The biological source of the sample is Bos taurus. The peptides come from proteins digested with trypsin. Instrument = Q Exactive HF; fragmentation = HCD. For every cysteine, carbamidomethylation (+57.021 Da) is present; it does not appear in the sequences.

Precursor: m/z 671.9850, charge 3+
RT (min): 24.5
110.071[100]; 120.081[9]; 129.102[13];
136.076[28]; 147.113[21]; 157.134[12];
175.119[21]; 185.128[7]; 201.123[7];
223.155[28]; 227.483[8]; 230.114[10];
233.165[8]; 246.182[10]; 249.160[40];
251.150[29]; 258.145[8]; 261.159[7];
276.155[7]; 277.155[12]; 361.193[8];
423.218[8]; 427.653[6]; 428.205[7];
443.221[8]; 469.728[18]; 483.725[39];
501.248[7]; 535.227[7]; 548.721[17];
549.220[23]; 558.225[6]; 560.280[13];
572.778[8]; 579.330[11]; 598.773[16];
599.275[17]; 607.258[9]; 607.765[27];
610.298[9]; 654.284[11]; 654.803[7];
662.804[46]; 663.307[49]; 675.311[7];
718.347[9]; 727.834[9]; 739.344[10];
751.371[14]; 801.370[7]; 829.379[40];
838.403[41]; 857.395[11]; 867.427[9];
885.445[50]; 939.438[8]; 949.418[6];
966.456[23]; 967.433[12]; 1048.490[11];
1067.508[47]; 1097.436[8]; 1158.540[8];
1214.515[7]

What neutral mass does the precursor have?
2012.933 Da. Working: subtract the proton mass 1.00728 from the m/z, then multiply by 3.

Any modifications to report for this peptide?
No.

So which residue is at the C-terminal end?
K = lysine.

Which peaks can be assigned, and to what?
* 147.113 = y1+ +K
* 276.155 = y2+ +E
* 423.218 = y3+ +F
* 560.280 = y4+ +H
* 675.311 = y5+ +D
* 885.445 = y7+ +PL
* 443.221 = y7++
* 1048.490 = y8+ +Y
* 251.150 = b2+ +HL
* 829.379 = b7+
* 966.456 = b8+ +H
* 483.725 = b8++
* 727.834 = b12++
* 129.102 = y1-H2O+
* 258.145 = y2-H2O+
* 867.427 = y7-H2O+
* 361.193 = b3-H2O+
* 949.418 = b8-NH3+
* 223.155 = a2+
* 230.114 = internal QT
* 610.298 = internal PLDHF
* 739.344 = internal PLDHFE
* 110.071 = imm H
* 120.081 = imm F
* 136.076 = imm Y

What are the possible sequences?
#1 HLQTYGEHYPLDHFEK, probability 0.99

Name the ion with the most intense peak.
m/z 110.071 is imm H: the immonium ion of histidine.

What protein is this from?
2-oxoisovalerate dehydrogenase subunit alpha, mitochondrial (BCKDHA, P11178), residues 440 to 455.

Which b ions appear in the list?
b2, b7, b8 and b12.